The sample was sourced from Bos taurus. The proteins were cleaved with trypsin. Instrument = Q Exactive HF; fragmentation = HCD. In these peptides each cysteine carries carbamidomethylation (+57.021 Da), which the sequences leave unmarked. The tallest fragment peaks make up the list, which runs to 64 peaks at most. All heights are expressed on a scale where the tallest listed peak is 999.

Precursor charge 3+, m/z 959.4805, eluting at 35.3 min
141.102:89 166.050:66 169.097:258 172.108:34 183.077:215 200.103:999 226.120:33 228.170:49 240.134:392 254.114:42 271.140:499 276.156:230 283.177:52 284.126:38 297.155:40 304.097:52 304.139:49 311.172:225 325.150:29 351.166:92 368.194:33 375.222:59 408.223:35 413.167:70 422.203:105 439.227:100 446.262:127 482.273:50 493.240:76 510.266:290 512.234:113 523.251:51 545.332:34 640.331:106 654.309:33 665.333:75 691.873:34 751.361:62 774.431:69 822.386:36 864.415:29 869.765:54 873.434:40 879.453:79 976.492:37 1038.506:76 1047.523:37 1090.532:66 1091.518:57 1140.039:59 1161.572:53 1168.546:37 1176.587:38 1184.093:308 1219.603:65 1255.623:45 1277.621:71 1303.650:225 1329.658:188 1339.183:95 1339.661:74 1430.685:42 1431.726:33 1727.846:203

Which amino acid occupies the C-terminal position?
E (glutamate).

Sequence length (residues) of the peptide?
A total of 29 residues.

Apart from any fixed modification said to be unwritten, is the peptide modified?
Nope.

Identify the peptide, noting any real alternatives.
AQAPAAPADEVKPAETPAANSDQTVAVKE (confidence 99%)

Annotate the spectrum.
y2 at 276.156; y3 at 375.222; y4 at 446.262; y5 at 545.332; y7 at 774.431; y9 at 976.492; y10 at 1090.532; y11 at 1161.572; y13 at 1329.658; y13++ at 665.333; y14 at 1430.685; y17 at 1727.846; y17++ at 864.415; y23++ at 1184.093; y24++ at 1219.603; y26++ at 1303.650; y27++ at 1339.183; b2 at 200.103; b3 at 271.140; b4 at 368.194; b5 at 439.227; b6 at 510.266; y21-NH3++ at 1091.518; b2-NH3 at 183.077; b3-NH3 at 254.114; b4-NH3 at 351.166; b5-NH3 at 422.203; b6-NH3 at 493.240; a2 at 172.108; a6 at 482.273; internal AP-CO at 141.102; internal AP at 169.097; internal VK at 228.170; internal APA at 240.134; internal PAD at 284.126; internal QAP at 297.155; internal APAA at 311.172; internal PAAPA at 408.223; internal PADE at 413.167; internal PADEV at 512.234; internal PAAPAD at 523.251; internal PADEVK at 640.331